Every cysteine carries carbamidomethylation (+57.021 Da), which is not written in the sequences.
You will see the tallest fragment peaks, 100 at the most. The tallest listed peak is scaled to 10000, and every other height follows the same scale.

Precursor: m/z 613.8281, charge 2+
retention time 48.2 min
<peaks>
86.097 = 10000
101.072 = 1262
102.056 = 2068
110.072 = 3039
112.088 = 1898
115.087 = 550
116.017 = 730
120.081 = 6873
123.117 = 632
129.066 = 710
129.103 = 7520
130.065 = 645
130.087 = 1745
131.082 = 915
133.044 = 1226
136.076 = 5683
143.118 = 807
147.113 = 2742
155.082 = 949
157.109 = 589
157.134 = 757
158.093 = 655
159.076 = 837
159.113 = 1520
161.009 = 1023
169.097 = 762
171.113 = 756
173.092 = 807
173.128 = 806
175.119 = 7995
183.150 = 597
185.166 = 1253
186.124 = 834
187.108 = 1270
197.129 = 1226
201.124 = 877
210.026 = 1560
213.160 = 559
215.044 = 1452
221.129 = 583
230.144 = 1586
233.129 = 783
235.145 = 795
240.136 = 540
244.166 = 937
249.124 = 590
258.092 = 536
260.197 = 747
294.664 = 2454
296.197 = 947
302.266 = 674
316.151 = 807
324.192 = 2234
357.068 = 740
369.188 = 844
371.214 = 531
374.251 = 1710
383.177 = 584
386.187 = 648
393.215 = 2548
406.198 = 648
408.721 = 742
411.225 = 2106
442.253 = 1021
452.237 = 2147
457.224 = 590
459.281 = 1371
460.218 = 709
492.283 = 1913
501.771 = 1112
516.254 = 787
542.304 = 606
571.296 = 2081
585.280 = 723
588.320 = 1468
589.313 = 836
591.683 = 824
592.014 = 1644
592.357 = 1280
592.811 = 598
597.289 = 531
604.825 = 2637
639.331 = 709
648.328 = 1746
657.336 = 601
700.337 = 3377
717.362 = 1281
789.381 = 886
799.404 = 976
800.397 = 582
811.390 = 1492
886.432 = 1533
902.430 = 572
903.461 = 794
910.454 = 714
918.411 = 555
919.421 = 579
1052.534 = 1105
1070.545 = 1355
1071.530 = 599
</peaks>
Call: [-17.0265]-QLVSVEEAGRR
P(correct): 99%
Not ruled out: none close
Modified residues: cyclisation to pyroglutamate on the N-terminus | Precursor mass error: +0.1 ppm | Explained intensity: 43% | Backbone bonds with an ion: 7 of 10 | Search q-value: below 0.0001 | Source protein: protochlorophyllide reductase (POR, D8LBZ8) | Precursor neutral mass: 1225.642 Da | Order not fixed by the main ion series: Q1-L2, A8-R10
Labelled peaks: immonium L/I (86.097), immonium Q (101.072), immonium E (102.056), immonium R-NH3 (112.088), y1-H2O (157.109), y1-NH3 (158.093), y1 (175.119), a2 (197.129), y5^2 (294.664), a3 (296.197), int SVE (316.151), b3 (324.192), y3-NH3 (371.214), b4-H2O (393.215), y7^2 (408.721), b4 (411.225), y4-NH3 (442.253), y8^2 (452.237), y4 (459.281), b5-H2O (492.283), y9^2 (501.771), y5-NH3 (571.296), y5 (588.320), parent-H2O^2 (604.825), b6 (639.331), y6-NH3 (700.337), y6 (717.362), y7-NH3 (799.404), y8-NH3 (886.432), y8 (903.461), b10 (1052.534)

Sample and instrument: The sample was taken from Ectocarpus siliculosus. Experimental condition: strain: Ec32; material: histones from isolated nuclei; extract: acid-extracted histones, SDS-PAGE gel band, protease digest. For digestion, trypsin was used. Instrument: Q Exactive HF-X; fragmentation: HCD.